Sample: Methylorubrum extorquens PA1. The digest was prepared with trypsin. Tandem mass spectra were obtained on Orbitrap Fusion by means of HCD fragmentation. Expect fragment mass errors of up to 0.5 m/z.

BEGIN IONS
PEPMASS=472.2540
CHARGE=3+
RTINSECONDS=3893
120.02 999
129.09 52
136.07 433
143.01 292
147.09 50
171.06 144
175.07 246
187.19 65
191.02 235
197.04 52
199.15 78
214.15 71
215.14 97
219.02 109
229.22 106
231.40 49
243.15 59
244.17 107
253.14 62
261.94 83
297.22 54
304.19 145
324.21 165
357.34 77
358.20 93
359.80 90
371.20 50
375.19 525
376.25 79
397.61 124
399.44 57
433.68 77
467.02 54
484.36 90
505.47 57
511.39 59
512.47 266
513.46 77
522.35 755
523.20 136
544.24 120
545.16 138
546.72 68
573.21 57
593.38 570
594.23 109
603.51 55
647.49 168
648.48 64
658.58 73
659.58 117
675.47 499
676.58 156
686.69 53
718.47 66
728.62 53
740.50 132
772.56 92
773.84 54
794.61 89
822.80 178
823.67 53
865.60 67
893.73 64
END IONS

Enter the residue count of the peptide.
11 residues long.

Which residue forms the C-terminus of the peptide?
R (arginine).

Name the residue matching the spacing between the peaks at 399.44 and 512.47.
They sit 113.03 apart, and that matches leucine or isoleucine (L/I) (residue mass 113.08).

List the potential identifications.
LRELYFAFAER
Posterior probability: 99%

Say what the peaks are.
imm F at 120.02; y4 at 522.35; y5 at 593.38; y3 at 375.19; b5 at 675.47; imm Y at 136.07; b4 at 512.47; y1 at 175.07; b5 13C at 676.58; y2 at 304.19; y4 13C at 523.20; y6 at 740.50; y5 13C at 594.23; y3-NH3 at 358.20; a4 at 484.36; y4++ at 261.94; y3 13C at 376.25; y3-H2O at 357.34; b4 13C at 513.46; b7 at 893.73; b3 at 399.44; y5++ at 297.22

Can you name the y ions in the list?
y1, y2, y3, y4, y5 and y6.

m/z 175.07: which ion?
m/z 175.07 is identified as y1, representing the last residue (R), charge 1+.

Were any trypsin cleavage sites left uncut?
After R2; 1 in total.